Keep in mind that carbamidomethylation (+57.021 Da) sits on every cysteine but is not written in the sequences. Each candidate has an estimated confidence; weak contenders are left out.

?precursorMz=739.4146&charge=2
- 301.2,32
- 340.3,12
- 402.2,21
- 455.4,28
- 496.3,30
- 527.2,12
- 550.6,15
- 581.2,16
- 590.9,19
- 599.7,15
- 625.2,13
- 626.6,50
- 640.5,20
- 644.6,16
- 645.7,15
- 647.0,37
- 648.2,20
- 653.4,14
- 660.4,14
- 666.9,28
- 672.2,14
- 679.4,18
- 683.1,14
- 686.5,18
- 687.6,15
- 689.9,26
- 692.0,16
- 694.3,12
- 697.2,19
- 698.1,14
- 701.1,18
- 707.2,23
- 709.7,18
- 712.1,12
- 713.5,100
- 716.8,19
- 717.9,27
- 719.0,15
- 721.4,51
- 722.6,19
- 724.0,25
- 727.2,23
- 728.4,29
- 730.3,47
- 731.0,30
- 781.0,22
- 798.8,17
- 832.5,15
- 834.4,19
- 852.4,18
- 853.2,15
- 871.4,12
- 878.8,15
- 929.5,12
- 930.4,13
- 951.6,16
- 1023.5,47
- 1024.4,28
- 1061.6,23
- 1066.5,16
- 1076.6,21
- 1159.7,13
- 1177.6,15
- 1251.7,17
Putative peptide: LLANDVAHLETPGK
P(correct): 99%
Modifications: none; Chemical formula: C65H108N18O21; Calculated monoisotopic mass: 1476.7936 Da; Explained intensity: 26%; Backbone bonds with an ion: 9 of 13; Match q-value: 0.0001; Measured neutral mass: 1476.815 Da
Peak labels: 626.6 (y12^2+); 730.3 (precursor-H2O^2+); 301.2 (y3); 402.2 (y4); 1076.6 (b10); 834.4 (b8); 590.9 (y11^2+); 852.4 (y8); 679.4 (b7-H2O); 1251.7 (y12); 951.6 (y9); 1066.5 (y10); 1177.6 (b11); 683.1 (y13^2+); 1159.7 (b11-H2O); 527.2 (b5); 929.5 (b9-H2O)

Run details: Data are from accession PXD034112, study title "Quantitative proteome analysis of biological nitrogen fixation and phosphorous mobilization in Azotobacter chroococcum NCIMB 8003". The digest was prepared with trypsin. How were the spectra acquired? On Orbitrap Fusion, using CID. Fragment m/z values are accurate only to about 0.5.